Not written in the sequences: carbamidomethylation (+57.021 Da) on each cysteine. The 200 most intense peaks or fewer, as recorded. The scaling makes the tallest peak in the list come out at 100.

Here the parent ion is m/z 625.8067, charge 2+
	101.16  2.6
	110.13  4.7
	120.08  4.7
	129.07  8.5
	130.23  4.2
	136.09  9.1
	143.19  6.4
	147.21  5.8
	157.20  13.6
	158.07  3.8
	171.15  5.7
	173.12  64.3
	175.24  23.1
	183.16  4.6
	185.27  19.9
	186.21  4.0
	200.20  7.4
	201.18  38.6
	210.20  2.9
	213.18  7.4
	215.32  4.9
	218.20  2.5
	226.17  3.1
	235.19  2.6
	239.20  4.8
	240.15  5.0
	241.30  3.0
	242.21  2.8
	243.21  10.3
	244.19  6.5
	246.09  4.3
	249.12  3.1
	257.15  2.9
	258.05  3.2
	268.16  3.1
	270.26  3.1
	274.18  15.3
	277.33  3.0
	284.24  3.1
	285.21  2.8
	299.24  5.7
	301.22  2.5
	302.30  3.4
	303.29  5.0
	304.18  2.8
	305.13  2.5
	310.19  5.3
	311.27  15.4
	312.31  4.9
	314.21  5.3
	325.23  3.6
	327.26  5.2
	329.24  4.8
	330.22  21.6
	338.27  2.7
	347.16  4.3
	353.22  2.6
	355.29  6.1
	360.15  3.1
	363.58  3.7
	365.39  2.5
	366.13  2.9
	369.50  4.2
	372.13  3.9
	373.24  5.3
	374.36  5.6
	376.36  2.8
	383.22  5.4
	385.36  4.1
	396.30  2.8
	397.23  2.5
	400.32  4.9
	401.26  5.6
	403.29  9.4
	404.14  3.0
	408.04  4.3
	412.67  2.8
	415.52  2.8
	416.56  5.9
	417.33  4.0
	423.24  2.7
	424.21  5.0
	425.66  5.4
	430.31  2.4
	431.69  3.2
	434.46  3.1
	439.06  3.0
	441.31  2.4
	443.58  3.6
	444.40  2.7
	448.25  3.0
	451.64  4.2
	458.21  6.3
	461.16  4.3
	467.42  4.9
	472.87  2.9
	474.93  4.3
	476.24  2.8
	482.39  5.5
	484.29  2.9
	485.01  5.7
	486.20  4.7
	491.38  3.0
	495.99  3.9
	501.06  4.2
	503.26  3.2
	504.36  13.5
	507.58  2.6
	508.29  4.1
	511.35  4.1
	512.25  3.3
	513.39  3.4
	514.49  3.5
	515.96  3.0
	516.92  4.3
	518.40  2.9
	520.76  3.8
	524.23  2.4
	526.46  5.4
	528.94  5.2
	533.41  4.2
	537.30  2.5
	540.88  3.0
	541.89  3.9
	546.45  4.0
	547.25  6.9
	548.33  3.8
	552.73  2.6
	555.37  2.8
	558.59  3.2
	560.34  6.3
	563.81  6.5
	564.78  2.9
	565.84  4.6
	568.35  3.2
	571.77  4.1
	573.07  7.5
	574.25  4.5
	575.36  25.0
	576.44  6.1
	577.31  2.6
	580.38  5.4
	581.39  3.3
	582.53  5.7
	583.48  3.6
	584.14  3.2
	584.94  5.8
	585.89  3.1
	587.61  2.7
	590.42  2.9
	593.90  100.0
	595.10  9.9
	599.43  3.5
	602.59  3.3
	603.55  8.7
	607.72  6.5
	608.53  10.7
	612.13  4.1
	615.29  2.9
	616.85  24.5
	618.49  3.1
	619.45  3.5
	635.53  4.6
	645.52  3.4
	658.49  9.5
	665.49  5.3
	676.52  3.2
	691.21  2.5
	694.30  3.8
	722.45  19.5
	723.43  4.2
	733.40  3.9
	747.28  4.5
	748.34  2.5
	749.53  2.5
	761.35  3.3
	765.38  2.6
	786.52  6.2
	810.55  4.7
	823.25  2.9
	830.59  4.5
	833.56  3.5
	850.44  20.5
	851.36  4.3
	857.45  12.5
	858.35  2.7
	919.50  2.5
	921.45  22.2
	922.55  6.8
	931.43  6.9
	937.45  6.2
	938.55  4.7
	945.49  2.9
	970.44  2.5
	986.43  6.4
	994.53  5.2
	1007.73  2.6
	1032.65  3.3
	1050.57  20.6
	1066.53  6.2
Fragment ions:
175.24	y1
274.18	y2
403.29	y3
504.36	y4
575.36	y5
722.45	y6
850.44	y7
921.45	y8
1050.57	y9
201.18	b2
330.22	b3
401.26	b4
157.20	y1-H2O
183.16	b2-H2O
383.22	b4-H2O
511.35	b5-H2O
173.12	a2
373.24	a4
616.85	p-H2O 2+
404.14	y3 isotope
576.44	y5 isotope
723.43	y6 isotope
851.36	y7 isotope
922.55	y8 isotope
Potential peptides: {"SLEAQM[+15.9949]ATEVR": "99%"}
PTMs: oxidation on M6
Calculated monoisotopic mass: 1249.5973 Da
Precursor mass error: +1.3 ppm
Explained intensity: 30%
Backbone bonds with an ion: 9 of 10
Neutral mass: 1249.599 Da
Order taken from the database: S1-L2

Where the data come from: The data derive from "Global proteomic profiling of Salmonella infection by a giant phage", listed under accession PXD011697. The sample was taken from Salmonella phage SPN3US. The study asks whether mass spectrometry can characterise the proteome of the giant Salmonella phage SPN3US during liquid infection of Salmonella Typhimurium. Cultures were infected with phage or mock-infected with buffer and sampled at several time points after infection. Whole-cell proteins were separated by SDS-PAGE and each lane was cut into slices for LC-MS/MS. Recorded for this sample: material: cells; medium: M9CA medium with glucose. The peptides result from digestion with trypsin. The measurements were made on Orbitrap Fusion Lumos. The fragment scans are low resolution (about ±0.5 m/z).